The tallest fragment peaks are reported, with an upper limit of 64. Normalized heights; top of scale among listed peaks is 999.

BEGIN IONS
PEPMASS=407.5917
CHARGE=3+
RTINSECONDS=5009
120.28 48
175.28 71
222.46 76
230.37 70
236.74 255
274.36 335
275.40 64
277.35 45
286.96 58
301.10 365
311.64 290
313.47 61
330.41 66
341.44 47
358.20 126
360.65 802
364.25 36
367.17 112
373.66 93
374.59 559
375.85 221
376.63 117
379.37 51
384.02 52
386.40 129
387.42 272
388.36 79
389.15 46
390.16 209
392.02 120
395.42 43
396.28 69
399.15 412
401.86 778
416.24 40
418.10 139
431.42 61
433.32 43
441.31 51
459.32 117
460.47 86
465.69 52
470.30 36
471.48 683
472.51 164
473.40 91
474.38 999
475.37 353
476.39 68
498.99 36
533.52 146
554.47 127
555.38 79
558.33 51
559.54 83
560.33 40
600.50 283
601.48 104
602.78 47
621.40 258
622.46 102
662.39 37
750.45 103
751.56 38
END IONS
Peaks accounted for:
120.28 → F immonium
175.28 → y1+
274.36 → y2+
301.10 → b3++
311.64 → y5++
374.59 → b4++
375.85 → y6++
387.42 → y3+
388.36 → y3+ isotope
401.86 → precursor-H2O+++
418.10 → b5++
471.48 → b2+
472.51 → b2+ isotope
474.38 → y4+ or b6++
554.47 → y7++
600.50 → b3+
601.48 → b3+ isotope
621.40 → y5+
622.46 → y5+ isotope
750.45 → y6+
751.56 → y6+ isotope
Rank 1: LK[+229.1629]EFSIVR (confidence 98%)
Mods: a TMT 6/10/11-plex tag on K2
Bond coverage: 7 of 7
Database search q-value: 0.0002
Taxon: Mus musculus
Neutral mass: 1219.753 Da
Residues whose order the peaks leave open: none

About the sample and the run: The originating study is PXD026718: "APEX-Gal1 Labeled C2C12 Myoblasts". The sample is from Mus musculus. Recorded for this sample: strain: C2C12; material: myoblast cells; treatment: APEX-galectin-1 proximity labeling; extract: streptavidin enrichment of biotinylated proteins. Peptides were produced with trypsin as the protease. Instrument used: Orbitrap Fusion. Fragmentation used: CID. Expect fragment mass errors of up to 0.5 m/z.